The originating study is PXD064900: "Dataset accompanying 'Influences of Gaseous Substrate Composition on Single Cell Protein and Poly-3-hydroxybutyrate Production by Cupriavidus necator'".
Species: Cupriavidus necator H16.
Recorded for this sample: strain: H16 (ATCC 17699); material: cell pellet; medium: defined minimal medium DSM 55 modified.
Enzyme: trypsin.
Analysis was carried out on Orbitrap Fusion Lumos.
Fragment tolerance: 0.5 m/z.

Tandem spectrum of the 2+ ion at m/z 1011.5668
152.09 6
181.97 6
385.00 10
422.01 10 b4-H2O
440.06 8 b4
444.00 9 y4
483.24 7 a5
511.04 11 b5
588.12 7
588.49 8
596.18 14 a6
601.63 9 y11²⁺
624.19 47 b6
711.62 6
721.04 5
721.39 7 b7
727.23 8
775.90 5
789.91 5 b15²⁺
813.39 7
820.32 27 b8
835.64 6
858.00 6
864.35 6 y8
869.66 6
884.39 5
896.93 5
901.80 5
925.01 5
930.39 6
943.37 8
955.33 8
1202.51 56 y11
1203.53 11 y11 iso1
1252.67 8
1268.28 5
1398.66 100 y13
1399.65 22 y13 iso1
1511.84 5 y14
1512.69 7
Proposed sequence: [-17.0265]-QKAEALPVPQLSAFDALLK (0.90)
Elemental formula: C94H152N22O27
Calculated mass: 2021.1197 Da
Matched intensity: 71%
Backbone bonds with an ion: 7 of 18
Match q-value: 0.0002
Protein: Pyruvate dehydrogenase E1 component (pdhA, Q59097)
Protein's organism: Cupriavidus necator
Precursor neutral mass: 2021.119 Da
Order taken from the database: Q1-E4, P9-L11, S12-D15, A16-K19